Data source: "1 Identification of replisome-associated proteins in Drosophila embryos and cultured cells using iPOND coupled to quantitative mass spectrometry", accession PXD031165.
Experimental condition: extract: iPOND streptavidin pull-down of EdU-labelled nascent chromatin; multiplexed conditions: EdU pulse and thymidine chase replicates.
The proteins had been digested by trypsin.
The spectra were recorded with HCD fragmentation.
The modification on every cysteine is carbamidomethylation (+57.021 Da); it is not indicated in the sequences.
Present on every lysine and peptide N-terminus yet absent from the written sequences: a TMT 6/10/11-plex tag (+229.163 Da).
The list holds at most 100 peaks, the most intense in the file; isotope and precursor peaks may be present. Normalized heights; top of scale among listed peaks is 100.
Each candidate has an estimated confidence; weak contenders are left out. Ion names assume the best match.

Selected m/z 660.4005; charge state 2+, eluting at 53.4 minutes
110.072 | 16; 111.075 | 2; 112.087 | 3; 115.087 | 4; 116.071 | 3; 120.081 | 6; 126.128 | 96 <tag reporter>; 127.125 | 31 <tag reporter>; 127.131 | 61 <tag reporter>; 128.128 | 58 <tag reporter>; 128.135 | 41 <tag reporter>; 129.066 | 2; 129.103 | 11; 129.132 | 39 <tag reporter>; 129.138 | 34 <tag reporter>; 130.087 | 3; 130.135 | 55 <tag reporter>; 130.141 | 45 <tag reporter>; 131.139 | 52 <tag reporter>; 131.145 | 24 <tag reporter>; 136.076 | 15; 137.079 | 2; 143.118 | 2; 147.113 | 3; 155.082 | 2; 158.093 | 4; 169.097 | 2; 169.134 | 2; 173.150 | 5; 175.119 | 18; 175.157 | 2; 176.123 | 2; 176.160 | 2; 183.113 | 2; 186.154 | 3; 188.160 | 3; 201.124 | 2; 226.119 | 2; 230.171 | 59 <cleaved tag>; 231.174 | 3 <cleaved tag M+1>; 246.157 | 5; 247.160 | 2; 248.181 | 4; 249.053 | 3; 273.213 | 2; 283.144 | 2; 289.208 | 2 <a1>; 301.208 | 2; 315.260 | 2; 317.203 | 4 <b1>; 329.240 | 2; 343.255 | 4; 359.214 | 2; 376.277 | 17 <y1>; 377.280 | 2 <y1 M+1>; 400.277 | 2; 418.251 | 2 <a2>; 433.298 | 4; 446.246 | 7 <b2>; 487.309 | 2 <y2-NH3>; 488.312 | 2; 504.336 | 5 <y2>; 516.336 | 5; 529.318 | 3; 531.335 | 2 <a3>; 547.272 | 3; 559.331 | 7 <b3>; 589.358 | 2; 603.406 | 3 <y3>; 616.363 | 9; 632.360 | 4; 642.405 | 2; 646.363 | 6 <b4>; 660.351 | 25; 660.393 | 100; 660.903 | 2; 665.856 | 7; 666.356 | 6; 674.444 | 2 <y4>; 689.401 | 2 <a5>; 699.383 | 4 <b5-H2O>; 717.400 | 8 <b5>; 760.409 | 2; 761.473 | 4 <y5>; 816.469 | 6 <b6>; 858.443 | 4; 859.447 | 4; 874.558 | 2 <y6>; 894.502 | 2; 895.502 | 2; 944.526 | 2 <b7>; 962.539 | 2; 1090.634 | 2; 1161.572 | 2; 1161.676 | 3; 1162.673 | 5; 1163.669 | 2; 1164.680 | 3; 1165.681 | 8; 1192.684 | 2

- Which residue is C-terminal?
  It is lysine (K).

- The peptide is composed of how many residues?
  It has 8 residues.

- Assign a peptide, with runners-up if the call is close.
  SELSAVQK
Confidence in the match: confident

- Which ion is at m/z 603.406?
  The peak at m/z 603.406 is the ion y3, which here means the last 3 residues (VQK), charge 1+.

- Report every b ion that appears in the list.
  b1, b2, b3, b4, b5, b6 and b7.

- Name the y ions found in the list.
  y1, y2, y3, y4, y5 and y6.